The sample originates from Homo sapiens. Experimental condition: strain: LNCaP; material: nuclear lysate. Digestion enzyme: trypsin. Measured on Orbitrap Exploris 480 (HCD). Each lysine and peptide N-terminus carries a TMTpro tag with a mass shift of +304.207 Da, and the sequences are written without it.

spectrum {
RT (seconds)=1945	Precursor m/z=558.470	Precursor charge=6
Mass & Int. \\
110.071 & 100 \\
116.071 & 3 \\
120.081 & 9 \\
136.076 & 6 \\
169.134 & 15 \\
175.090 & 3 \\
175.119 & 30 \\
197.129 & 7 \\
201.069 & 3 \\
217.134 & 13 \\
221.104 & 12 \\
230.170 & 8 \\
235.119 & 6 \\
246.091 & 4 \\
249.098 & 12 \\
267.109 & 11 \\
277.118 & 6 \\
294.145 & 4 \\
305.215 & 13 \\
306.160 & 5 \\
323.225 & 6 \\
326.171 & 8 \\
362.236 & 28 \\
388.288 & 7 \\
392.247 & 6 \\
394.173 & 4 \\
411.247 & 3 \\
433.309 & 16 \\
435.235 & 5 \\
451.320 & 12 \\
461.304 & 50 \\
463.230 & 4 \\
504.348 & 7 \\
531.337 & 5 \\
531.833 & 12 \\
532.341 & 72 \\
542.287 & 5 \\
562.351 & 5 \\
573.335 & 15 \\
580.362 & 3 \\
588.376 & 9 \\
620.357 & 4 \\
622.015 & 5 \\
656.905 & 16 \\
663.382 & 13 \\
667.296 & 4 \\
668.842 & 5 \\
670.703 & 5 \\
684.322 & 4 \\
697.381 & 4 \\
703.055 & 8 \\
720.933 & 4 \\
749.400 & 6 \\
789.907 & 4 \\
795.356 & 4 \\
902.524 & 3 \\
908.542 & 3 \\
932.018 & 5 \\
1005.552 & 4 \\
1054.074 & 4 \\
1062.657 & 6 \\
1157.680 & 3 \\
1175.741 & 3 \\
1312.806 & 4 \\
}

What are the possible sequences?
- GVAMNPVEHPFGGGNHQHIGKPSTIR [0.99]

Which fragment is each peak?
110.07 immonium H; 120.08 immonium F; 169.13 PV-28 internal; 175.12 y(1); 197.13 PV internal; 235.12 HP internal; 246.09 MN internal; 249.10 EH-18 internal; 267.11 EH internal; 305.22 tag ion; 326.17 PVE internal; 362.24 b(1); 433.31 a(2); 461.30 b(2); 463.23 PVEH internal; 504.35 a(3); 531.83 y(7)^2; 532.34 b(3); 573.34 y(5); 588.38 y(8)^2; 656.91 y(9)^2; 663.38 b(4); 670.70 y(16)^3; 703.06 y(17)^3; 720.93 y(10)^2; 932.02 y(15)^2; 1005.55 y(16)^2; 1054.07 y(17)^2; 1062.66 y(7); 1175.74 y(8); 1312.81 y(9)

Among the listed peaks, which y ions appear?
y1, y5, y7, y8, y9, y10, y15, y16 and y17.